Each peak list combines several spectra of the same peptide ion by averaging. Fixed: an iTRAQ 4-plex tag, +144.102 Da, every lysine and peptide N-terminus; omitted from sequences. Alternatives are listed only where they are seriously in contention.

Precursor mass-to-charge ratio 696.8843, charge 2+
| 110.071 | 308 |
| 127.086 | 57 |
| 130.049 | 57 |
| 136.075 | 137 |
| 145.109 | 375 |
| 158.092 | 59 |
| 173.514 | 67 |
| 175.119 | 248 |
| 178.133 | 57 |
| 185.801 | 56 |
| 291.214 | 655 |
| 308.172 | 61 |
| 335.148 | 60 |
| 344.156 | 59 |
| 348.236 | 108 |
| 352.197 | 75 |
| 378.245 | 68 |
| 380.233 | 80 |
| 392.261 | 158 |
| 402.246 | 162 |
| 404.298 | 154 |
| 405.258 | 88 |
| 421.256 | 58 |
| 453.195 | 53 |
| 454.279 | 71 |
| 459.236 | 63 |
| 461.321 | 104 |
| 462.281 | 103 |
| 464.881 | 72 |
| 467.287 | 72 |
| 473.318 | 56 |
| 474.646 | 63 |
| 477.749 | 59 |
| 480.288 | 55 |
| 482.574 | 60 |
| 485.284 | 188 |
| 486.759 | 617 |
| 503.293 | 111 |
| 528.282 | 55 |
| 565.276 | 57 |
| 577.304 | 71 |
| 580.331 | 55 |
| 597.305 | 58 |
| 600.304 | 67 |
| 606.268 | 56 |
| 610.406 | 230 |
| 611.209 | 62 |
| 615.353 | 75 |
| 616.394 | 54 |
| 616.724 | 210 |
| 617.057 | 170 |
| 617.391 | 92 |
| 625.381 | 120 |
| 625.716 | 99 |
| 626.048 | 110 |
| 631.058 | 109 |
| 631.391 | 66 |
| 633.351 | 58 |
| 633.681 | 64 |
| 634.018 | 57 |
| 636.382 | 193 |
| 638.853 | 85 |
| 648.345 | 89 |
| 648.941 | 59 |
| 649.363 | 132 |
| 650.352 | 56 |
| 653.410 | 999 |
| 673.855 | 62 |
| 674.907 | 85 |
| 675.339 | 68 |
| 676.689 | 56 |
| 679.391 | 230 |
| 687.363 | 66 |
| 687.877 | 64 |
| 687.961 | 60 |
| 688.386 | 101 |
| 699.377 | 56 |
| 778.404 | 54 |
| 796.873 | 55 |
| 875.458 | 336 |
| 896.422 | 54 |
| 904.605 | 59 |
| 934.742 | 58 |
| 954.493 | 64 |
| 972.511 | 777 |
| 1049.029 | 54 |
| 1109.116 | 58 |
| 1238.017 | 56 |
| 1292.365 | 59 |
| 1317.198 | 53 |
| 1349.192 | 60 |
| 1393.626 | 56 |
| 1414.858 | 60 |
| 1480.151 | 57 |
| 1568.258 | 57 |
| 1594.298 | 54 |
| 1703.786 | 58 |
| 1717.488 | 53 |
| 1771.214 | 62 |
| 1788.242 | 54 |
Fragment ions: Y immonium (136.075), cleaved tag (145.109), y1+ (291.214), b1+ (308.172), y2+ (392.261), b2+ (421.256), int(PPEE) (453.195), y7-H2O++ (477.749), y7++ (486.759), y3-NH3+ (503.293), y4+ (649.363), parent-H2O++ (687.877), parent-H2O++ isotope (688.386), y5+ (778.404), y6+ (875.458), y7-H2O+ (954.493), y7+ (972.511)
Ranked matches:
1) YLPPEEQTK [99%]
Modified residues: only the fixed ones; Matched intensity: 33%; Bonds covered: 7 of 8

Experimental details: Sample source (organism): Plasmodium falciparum. Method used for fragmentation: HCD.